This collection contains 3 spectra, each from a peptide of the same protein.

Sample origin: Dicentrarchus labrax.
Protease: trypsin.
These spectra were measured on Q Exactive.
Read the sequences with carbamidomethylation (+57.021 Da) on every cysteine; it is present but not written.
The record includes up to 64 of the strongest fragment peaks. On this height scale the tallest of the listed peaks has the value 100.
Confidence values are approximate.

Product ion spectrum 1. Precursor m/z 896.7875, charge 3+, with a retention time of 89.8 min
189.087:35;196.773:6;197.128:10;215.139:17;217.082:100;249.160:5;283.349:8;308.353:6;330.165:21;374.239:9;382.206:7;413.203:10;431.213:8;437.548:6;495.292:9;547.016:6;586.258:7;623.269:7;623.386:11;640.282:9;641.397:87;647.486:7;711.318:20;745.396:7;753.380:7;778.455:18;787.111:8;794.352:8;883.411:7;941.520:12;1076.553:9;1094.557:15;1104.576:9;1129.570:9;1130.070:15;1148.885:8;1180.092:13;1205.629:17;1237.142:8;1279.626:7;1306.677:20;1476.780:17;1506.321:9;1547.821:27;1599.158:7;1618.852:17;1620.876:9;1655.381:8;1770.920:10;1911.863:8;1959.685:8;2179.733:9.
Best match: SELTAGSTWHAAGLTTYYHPGINLK (confidence 99%)
Marked peaks: 217.08: b2, 641.40: y6, 189.09: a2, 1547.82: y14, 330.17: b3, 1306.68: y11, 778.46: y7, 1618.85: y15, 215.14: internal LT, 1205.63: y10, 1476.78: y13, 1130.07: y21++ isotope, 1180.09: y22++, 941.52: y8, 413.20: b4-H2O, 197.13: internal LT-H2O, 1104.58: y9, 1129.57: y21++, 374.24: y3, 495.29: internal PGINL, 431.21: b4, 382.21: internal PGIN

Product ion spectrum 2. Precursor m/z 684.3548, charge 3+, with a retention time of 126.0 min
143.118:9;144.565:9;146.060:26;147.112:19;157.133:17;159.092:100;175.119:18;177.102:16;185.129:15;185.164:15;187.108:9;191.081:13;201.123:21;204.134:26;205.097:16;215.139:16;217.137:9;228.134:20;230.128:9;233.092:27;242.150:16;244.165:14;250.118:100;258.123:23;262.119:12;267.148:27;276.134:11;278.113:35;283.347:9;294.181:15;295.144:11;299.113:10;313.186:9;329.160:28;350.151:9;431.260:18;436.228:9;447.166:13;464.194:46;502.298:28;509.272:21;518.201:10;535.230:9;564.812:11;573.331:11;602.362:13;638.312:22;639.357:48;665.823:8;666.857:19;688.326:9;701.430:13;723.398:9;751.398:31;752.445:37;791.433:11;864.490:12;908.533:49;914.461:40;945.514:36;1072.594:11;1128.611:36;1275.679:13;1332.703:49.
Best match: NYWAAIGFGYGVIHAGGIGK (confidence 99%)
Marked peaks: 159.09: Imm-W, 250.12: a2, 1332.70: y14, 908.53: y10, 639.36: y7, 464.19: b3, 752.45: y8, 1128.61: y12, 278.11: b2, 502.30: y6, 329.16: internal WAA, 204.13: y2, 258.12: internal WA, 228.13: internal GGI, 666.86: y14++, 147.11: y1, 431.26: y5, 157.13: internal AI-CO, 205.10: internal GF, 177.10: internal GF-CO, 242.15: internal AIG, 185.13: internal AI, 1275.68: y13, 447.17: b3-NH3, 262.12: internal GFG, 564.81: y12++, 518.20: b4-NH3, 535.23: b4, 723.40: y15++, 230.13: internal WA-CO, 187.11: y2-NH3, 350.15: internal YW, 313.19: internal AAIG

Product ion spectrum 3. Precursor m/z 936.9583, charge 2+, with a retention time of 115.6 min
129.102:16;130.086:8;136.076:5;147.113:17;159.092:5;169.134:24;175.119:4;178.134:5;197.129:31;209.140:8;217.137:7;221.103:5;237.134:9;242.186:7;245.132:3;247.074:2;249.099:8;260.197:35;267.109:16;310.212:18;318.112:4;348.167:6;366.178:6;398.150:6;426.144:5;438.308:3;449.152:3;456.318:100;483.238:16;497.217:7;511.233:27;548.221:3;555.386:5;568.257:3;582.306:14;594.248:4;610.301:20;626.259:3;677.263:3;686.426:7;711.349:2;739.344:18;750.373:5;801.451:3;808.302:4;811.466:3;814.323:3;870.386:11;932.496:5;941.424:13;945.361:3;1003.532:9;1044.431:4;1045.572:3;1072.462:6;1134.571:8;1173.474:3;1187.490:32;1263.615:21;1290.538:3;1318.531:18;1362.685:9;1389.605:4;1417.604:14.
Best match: IMEHVEMAMDMVPVLK (confidence 99%)
Marked peaks: 456.32: y4, 260.20: y2, 1187.49: b10, 197.13: internal VP, 511.23: b4, 169.13: internal VP-CO, 1263.62: y11, 610.30: b5, 739.34: b6, 1318.53: b11, 310.21: internal PVL, 147.11: y1, 267.11: internal EH, 483.24: a4, 129.10: y1-H2O, 1417.60: b12, 582.31: a5, 941.42: b8, 870.39: b7, 1362.69: y12, 237.13: internal HV, 1003.53: y9, 209.14: internal HV-CO, 249.10: internal EH-H2O, 130.09: y1-NH3, 1134.57: y10, 242.19: y2-H2O, 217.14: a2, 686.43: y6, 497.22: internal MEHV, 1072.46: b9, 366.18: internal EHV, 398.15: internal MEH, 348.17: internal EHV-H2O, 555.39: y5, 750.37: y13++, 932.50: y8, 594.25: b10++, 318.11: internal AMD, 1389.61: a12, 245.13: b2, 438.31: y4-H2O, 449.15: internal MAMD, 1290.54: a11, 801.45: y7, 711.35: a6, 247.07: internal MD

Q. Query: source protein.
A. Dimethylglycine dehydrogenase, mitochondrial (dmgdh, A0A8C4DC00).

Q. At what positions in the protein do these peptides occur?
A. SELTAGSTWHAAGLTTYYHPGINLK (87-111), IMEHVEMAMDMVPVLK (350-365), NYWAAIGFGYGVIHAGGIGK (395-414).

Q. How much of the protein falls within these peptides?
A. 61 out of 870 residues (7%).